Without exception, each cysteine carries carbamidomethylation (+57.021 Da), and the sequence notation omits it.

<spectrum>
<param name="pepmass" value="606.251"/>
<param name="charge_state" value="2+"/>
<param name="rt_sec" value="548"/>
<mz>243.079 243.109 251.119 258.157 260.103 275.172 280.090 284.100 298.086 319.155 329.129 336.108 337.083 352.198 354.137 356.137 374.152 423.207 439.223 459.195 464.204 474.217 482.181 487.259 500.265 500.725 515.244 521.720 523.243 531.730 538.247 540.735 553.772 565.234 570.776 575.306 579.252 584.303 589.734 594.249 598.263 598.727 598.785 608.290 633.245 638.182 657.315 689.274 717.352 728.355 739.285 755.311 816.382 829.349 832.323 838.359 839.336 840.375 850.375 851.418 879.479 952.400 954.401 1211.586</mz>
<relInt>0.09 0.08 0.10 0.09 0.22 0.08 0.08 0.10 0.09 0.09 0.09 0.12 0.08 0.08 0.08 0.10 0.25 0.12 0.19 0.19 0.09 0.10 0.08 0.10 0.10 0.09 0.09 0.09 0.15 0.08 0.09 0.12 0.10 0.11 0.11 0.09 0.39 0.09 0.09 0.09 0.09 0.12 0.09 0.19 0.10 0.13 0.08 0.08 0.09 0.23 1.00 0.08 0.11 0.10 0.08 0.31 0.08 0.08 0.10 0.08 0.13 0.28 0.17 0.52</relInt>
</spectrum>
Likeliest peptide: MQNVCGDMTR (confidence 99%)
Modified residues: only the fixed ones
Chemical formula: C45H78N16O17S3
Intensity explained: 34%
Bond coverage: 5 of 9
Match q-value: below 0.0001
Protein match: NAP1-binding protein (NBP1, P52919)
Residues: 99-108
Labelled peaks: 579.252 [y5]; 739.285 [y6]; 838.359 [y7]; 952.400 [y8]; 540.735 [y9^2]; 260.103 [b2]; 374.152 [b3]; 633.245 [b5]; 258.157 [y2-H2O]; 531.730 [y9-H2O^2]; 243.079 [b2-NH3]; 356.137 [b3-H2O]

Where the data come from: The sample material stems from Saccharomyces cerevisiae. Conditions of this sample: strain: BY4741; material: isolated vacuoles; genotype: vps35 deletion; time: stationary phase. The peptides result from digestion with trypsin. Instrument for these spectra: timsTOF Pro.